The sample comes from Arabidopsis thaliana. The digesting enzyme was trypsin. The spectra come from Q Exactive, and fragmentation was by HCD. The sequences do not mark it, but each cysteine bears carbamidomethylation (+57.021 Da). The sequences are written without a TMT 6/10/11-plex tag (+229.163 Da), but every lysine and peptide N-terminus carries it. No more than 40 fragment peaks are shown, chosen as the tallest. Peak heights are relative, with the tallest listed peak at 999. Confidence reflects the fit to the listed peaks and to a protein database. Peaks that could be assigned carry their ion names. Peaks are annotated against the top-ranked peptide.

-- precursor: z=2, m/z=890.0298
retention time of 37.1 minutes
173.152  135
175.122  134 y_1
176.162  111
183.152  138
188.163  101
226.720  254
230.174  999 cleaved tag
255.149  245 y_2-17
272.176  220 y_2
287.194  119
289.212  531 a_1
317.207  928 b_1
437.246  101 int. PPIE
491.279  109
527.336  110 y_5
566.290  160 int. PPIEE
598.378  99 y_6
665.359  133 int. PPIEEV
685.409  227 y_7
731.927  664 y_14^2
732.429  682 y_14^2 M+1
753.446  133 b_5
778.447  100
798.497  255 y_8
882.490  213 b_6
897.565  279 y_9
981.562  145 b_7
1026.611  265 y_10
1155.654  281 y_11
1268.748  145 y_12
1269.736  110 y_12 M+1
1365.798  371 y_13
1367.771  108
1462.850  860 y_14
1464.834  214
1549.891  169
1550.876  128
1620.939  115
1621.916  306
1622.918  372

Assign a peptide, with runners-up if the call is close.
SPPIEEVISAGVVPR (near certain, 99%)

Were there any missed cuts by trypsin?
Missed sites: 0.